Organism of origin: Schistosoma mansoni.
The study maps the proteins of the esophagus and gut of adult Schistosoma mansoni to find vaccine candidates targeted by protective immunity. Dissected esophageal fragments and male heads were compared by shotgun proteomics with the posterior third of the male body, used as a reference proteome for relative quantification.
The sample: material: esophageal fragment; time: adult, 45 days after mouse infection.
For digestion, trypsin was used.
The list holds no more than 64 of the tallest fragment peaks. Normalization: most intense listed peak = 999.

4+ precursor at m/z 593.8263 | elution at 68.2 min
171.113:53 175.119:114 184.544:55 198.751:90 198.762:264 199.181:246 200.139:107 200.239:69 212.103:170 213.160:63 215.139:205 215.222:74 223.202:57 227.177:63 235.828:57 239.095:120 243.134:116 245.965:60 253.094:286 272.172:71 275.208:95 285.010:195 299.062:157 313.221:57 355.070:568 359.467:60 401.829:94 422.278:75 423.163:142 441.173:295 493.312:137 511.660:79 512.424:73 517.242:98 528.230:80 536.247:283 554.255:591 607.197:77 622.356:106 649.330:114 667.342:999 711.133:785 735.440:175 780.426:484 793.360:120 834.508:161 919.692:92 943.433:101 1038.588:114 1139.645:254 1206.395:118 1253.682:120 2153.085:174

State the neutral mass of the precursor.
By the relation M = (m/z − 1.00728) × 4, M is 2371.276 Da.

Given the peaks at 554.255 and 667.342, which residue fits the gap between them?
Observed 113.087, residue mass 113.084, matched to leucine or isoleucine (L/I).

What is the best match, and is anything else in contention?
- HDSTILLIEPNTGFVLEAFKK (prob. 99%)

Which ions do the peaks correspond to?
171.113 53 n/a
175.119 114 n/a
184.544 55 n/a
198.751 90 n/a
198.762 264 n/a
199.181 246 internal-IL-CO
200.139 107 n/a
200.239 69 n/a
212.103 170 internal-PN
213.160 63 internal-VL
215.139 205 internal-TI
215.222 74 n/a
223.202 57 n/a
227.177 63 internal-IL
235.828 57 n/a
239.095 120 n/a
243.134 116 internal-IE
245.965 60 n/a
253.094 286 b2
272.172 71 n/a
275.208 95 y2
285.010 195 n/a
299.062 157 n/a
313.221 57 n/a
355.070 568 n/a
359.467 60 n/a
401.829 94 n/a
422.278 75 y3
423.163 142 b4-H2O
441.173 295 b4
493.312 137 y4
511.660 79 n/a
512.424 73 n/a
517.242 98 internal-PNTGF
528.230 80 n/a
536.247 283 b5-H2O
554.255 591 b5
607.197 77 n/a
622.356 106 y5
649.330 114 b6-H2O
667.342 999 b6
711.133 785 n/a
735.440 175 y6
780.426 484 b7
793.360 120 n/a
834.508 161 y7
919.692 92 n/a
943.433 101 n/a
1038.588 114 y9
1139.645 254 y10
1206.395 118 n/a
1253.682 120 y11
2153.085 174 n/a

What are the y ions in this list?
y2, y3, y4, y5, y6, y7, y9, y10 and y11.

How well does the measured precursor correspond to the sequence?
m/z calculated: 593.8270. Resulting error: -1.1 ppm.

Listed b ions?
b2, b4, b5, b6 and b7.